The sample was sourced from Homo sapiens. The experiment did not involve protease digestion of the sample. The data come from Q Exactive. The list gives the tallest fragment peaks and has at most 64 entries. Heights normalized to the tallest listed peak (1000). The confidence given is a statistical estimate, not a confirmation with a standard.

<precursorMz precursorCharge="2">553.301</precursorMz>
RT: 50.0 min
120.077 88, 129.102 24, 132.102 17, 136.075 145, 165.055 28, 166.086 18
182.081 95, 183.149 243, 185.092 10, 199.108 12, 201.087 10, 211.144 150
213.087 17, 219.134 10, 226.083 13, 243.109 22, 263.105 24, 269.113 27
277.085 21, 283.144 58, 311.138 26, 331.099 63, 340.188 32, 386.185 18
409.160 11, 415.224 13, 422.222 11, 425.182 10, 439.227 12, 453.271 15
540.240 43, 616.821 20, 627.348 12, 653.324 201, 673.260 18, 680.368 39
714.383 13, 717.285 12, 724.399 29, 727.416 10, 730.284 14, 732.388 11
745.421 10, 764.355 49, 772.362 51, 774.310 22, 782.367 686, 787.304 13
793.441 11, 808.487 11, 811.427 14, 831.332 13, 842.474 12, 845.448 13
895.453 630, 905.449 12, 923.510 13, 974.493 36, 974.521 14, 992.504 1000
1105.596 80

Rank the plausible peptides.
LPIELRDSY, 0.99

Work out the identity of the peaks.
136.075 imm. Y, 182.081 y1, 183.149 a2, 211.144 b2, 269.113 y2, 340.188 PIE internal, 439.227 y7-H2O++, 453.271 b4, 540.240 y4, 653.324 y5, 724.399 PIELRD internal, 764.355 y6-H2O, 782.367 y6, 895.453 y7, 974.493 y8-H2O, 992.504 y8

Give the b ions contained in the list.
b2 and b4.

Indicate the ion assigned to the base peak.
What appears at m/z 992.504 is y8, namely the last 8 residues (PIELRDSY), charge 1+.

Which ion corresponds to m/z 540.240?
At m/z 540.240: y4, corresponding to the last 4 residues (RDSY), charge 1+.